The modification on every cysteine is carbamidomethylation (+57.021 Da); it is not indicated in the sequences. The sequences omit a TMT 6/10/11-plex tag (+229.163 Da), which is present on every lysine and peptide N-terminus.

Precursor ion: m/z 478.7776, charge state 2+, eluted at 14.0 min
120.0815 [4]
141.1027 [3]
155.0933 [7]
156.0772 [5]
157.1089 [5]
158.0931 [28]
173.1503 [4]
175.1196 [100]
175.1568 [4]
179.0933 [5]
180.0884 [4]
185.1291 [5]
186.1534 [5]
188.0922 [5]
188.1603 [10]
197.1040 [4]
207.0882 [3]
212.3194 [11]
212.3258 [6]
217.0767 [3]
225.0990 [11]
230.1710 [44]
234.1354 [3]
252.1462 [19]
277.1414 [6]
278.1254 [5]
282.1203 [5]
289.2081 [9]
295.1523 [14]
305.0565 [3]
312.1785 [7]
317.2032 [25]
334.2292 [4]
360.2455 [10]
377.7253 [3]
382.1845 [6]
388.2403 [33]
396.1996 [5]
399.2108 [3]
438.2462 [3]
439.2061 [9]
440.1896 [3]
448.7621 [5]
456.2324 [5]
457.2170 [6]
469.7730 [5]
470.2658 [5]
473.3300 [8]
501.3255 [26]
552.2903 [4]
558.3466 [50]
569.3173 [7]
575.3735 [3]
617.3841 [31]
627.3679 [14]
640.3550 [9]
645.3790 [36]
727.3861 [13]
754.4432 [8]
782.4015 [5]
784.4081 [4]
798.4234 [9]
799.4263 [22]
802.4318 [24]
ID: SALGSHR
Posterior probability: 99%
Elemental formula: C37[13C]4H70N13[15N]O12
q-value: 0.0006
From protein: Estradiol 17 beta-dehydrogenase 5 (Akr1c6, P70694)
Taxon: Mus musculus
Termini: one end was not made by the enzyme
Order not fixed by the main ion series: none
Peak identities: 157.1089 y1-H2O, 158.0931 y1-NH3, 175.1196 y1, 185.1291 internal AL, 197.1040 internal SH-CO, 207.0882 internal SH-H2O, 225.0990 internal SH, 230.1710 cleaved tag, 282.1203 internal GSH, 289.2081 a1, 295.1523 y2-NH3, 312.1785 y2, 317.2032 b1, 360.2455 a2, 382.1845 y3-NH3, 388.2403 b2, 399.2108 y3, 439.2061 y4-NH3, 456.2324 y4, 469.7730 parent-H2O++, 470.2658 parent-NH3++, 473.3300 a3, 501.3255 b3, 552.2903 y5-NH3, 558.3466 b4, 569.3173 y5, 617.3841 a5, 627.3679 b5-H2O, 640.3550 y6, 645.3790 b5

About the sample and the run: Derived from Mus musculus. The sample: material: liver. Protease used: trypsin. Instrument for these spectra: Q Exactive HF.